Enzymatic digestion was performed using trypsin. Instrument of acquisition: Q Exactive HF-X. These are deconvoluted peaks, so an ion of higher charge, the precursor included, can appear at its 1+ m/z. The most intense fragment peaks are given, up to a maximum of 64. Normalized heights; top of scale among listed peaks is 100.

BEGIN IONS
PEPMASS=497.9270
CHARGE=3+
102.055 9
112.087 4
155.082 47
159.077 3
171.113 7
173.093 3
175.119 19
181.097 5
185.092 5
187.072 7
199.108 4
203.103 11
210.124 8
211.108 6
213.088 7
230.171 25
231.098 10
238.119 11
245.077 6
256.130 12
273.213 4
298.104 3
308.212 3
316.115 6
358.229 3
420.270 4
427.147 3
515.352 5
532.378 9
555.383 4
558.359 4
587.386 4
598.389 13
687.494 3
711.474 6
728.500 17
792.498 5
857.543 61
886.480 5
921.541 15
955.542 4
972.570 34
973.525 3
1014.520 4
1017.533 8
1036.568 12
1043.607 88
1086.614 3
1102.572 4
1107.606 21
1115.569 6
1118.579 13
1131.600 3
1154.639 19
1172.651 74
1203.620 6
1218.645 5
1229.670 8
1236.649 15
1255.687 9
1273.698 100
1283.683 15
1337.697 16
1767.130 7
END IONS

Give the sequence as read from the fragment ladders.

The precursor is at m/z 497.9270, its charge is 3+, and its neutral mass is 1490.759 Da.

y fragments, read from the C-terminus, starting with one water and one proton (19.018):
y1 175.119: +156.101 = R
y2 532.378: +357.259 = K(+229.16)
y4 792.498: +260.120 = possibly L/I + M(+15.99), or P + Y (order not shown)
y5 921.541: +129.043 = E
y6 1036.568: +115.027 = D
y7 1107.606: +71.038 = A
y8 1236.649: +129.043 = E
y9 1337.697: +101.048 = T
What remains between the final y ion and the whole peptide (MH+)? 154.07 = possibly G + P (order not shown)

The b ions, taken from the N-terminus, build up from a proton (1.007):
b2 155.082: +154.075 = possibly G + P (order not shown)
b3 256.130: +101.048 = T

These singly charged ions give only part of the sequence: (154.075 Da)TEADE(260.120 Da)K[+229.1629]R.

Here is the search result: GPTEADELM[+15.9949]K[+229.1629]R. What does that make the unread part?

GP weighs 154.074, for the gap of 154.075.
LM[+15.9949] weighs 260.119, for the gap of 260.120.
Its calculated mass is 1490.760 Da, and the precursor gives 1490.759.

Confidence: almost certain
Annotated peaks: y1 +R at 175.119 | y2 +K[+229.1629] at 532.378 | y4 +LM[+15.9949] at 792.498 | y5 +E at 921.541 | y6 +D at 1036.568 | y7 +A at 1107.606 | y8 +E at 1236.649 | y9 +T at 1337.697 | b2 +GP at 155.082 | b3 +T at 256.130 | y2-NH3 at 515.352 | y4-CH4SO at 728.500 | y5-CH4SO at 857.543 | y6-CH4SO at 972.570 | y7-CH4SO at 1043.607 | y8-CH4SO at 1172.651 | y8-H2O at 1218.645 | y9-CH4SO at 1273.698 | b3-H2O at 238.119 | int(EAD-H2O) at 298.104 | int(EAD) at 316.115 | immonium E at 102.055 | immonium R-NH3 at 112.087 | cleaved tag at 230.171